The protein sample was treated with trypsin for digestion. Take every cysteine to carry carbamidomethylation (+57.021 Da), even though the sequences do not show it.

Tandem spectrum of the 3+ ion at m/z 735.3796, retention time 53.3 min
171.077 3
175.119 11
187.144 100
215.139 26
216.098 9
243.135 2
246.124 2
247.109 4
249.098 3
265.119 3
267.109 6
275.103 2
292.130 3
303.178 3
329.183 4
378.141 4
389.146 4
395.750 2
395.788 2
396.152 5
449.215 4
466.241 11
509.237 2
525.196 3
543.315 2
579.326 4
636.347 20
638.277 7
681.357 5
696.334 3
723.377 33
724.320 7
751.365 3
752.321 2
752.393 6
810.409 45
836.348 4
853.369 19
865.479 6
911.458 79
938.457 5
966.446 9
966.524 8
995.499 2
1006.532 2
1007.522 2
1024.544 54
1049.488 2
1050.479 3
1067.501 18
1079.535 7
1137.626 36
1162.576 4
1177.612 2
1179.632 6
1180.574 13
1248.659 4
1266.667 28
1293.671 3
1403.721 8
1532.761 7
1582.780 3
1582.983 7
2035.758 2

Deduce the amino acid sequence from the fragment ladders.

The precursor sits at m/z 735.3796 with charge 3+, so the neutral mass is 2203.117 Da.

With water plus a proton (19.018) as the starting point, the y ladder from the C-terminus reads:
y1 175.119: +156.101 = R
y2 303.178: +128.059 = Q
y3 466.241: +163.063 = Y
y4 579.326: +113.085 = L/I
y5 636.347: +57.021 = G
y6 723.377: +87.030 = S
y7 810.409: +87.032 = S
y8 911.458: +101.049 = T
y9 1024.544: +113.086 = L/I
y10 1137.626: +113.082 = L/I
y11 1266.667: +129.041 = E
y12 1403.721: +137.054 = H
y13 1532.761: +129.040 = E
Mass difference, last y ion to MH+: 671.36 = an unread stretch

b ions in order from the N-terminus, measured from a proton (1.007):
b2 215.139: +214.132 = a gap consistent with L/I + T
b 543.315: +328.176 = an unread stretch
b 938.457: +395.142 = an unread stretch
b 1067.501: +129.044 = E
b 1180.574: +113.073 = L/I
b 1293.671: +113.097 = L/I

Joining the ladders at b 543.315 and y 1532.761: 129.06 = E

From these steps alone: (214.132 Da)(328.176 Da)EEHELLTSSGLYQR. L stands for leucine or isoleucine, which have the same mass.

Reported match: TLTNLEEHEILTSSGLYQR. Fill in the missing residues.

The gap of 214.132 is TL, calculated 214.132.
The gap of 328.176 is TNL, calculated 328.175.
The peptide's calculated mass is 2203.112 Da.

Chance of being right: 0.99
What each peak is: 175.119 (y(1)), 303.178 (y(2)), 466.241 (y(3)), 579.326 (y(4)), 636.347 (y(5)), 723.377 (y(6)), 810.409 (y(7)), 911.458 (y(8)), 1024.544 (y(9)), 1137.626 (y(10)), 1266.667 (y(11)), 1403.721 (y(12)), 1532.761 (y(13)), 995.499 (y(17)(2+)), 215.139 (b(2)), 543.315 (b(5)), 938.457 (b(8)), 1067.501 (b(9)), 1180.574 (b(10)), 1293.671 (b(11)), 449.215 (y(3)-NH3), 1006.532 (y(9)-H2O), 1007.522 (y(9)-NH3), 1248.659 (y(11)-H2O), 1049.488 (b(9)-H2O), 1050.479 (b(9)-NH3), 1162.576 (b(10)-H2O), 187.144 (a(2)), 216.098 (internal TN), 243.135 (internal LE), 249.098 (internal EH-H2O), 267.109 (internal EH), 292.130 (internal YQ), 329.183 (internal LTN), 378.141 (internal EEH-H2O), 396.152 (internal EEH), 509.237 (internal LEEH), 525.196 (internal EEHE)